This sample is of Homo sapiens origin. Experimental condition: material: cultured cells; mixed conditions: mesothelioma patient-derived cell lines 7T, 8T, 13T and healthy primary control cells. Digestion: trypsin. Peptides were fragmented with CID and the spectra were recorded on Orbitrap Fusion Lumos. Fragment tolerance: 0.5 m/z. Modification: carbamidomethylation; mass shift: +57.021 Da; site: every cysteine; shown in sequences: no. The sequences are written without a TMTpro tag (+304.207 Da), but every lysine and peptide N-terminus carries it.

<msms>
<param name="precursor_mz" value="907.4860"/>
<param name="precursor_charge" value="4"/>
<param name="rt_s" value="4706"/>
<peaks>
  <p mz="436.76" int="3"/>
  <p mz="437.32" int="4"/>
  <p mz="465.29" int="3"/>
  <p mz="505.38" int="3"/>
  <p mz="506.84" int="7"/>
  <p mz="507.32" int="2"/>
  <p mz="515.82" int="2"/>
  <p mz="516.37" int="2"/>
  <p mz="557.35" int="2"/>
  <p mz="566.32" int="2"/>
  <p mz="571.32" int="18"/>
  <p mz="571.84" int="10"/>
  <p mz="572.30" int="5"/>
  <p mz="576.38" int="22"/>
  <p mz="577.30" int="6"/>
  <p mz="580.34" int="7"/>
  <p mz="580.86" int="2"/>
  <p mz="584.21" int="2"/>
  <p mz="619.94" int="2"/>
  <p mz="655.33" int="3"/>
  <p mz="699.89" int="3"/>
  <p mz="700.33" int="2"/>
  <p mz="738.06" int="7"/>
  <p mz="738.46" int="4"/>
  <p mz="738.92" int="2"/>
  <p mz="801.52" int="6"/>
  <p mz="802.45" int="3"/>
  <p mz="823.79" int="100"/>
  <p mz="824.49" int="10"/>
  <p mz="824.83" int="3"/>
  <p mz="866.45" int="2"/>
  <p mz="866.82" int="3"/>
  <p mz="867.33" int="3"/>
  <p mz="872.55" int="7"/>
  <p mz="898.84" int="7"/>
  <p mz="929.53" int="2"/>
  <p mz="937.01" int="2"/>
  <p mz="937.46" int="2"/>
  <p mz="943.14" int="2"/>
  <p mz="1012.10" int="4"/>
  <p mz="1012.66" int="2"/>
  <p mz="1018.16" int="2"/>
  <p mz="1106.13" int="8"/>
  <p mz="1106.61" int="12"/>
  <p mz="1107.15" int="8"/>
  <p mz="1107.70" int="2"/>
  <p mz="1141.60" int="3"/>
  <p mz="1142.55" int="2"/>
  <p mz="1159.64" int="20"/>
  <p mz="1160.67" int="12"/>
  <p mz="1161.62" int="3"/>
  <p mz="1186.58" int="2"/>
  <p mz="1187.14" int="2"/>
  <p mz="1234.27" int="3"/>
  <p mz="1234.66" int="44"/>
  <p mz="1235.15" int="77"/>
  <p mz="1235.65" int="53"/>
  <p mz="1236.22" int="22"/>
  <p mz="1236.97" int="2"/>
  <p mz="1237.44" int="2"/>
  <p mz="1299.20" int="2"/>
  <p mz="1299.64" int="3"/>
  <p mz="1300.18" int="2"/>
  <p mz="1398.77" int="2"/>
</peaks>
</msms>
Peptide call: SLAPQAGTEPCPPEAAACLLGGSKPVNLGR [probable]
Mods: only the fixed ones
Theoretical neutral mass: 3625.9206 Da
Intensity explained: 49%
Backbone bonds with an ion: 7 of 29
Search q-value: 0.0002
Protein: Cation-independent mannose-6-phosphate receptor (IGF2R, P11717)
Precursor neutral mass: 3625.915 Da
What each peak is: 1106.61 y(19)^2; 1235.15 y(21)^2; 823.79 y(21)^3; 505.38 b(2); 576.38 b(3); 801.52 b(5); 872.55 b(6); 929.53 b(7); 1159.64 b(9); 1012.66 b(8)-18; 1141.60 b(9)-18; 577.30 b(3) iso1; 802.45 b(5) iso1; 1142.55 b(9)-18 iso1; 1160.67 b(9) iso1